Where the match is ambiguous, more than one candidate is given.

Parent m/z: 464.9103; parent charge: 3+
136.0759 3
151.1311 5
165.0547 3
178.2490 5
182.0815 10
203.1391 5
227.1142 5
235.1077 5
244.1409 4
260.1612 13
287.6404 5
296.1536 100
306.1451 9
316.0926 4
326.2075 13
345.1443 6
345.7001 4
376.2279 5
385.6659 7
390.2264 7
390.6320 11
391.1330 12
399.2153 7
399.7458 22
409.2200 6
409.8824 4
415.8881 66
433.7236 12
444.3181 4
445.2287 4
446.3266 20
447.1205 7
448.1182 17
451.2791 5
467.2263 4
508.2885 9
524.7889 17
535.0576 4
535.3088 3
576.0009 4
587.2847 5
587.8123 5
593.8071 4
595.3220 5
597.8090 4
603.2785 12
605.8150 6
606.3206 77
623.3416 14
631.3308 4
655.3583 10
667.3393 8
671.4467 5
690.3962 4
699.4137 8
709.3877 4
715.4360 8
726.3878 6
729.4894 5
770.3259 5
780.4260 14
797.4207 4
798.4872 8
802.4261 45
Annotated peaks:
409.2200,y(3)
508.2885,y(4)
655.3583,y(5)
802.4261,y(6)
296.1536,b(4)^2
287.6404,b(4)-NH3^2
605.8150,b(9)-NH3^2
136.0759,imm Y
Top candidate: RRYDFFVSRF
Chance of being right: 0.90
Mods: none
Formula: C66H93N19O15
Calculated mass: 1391.7099 Da
Matched intensity: 25%
Cleavages seen: 4 of 9
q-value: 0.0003
Protein's organism: Homo sapiens

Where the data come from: The sample was sourced from Homo sapiens. Conditions of this sample: material: CD34-enriched hematopoietic progenitor cells from mobilized blood; clinical group: benign (no hematological malignancy); extract: HLA class I peptides (W6/32 immunoaffinity); method: nano-LC-MS/MS, Orbitrap Fusion Lumos, CID, positive. Undigested sample; no protease applied. The technique used to fragment the peptides was CID.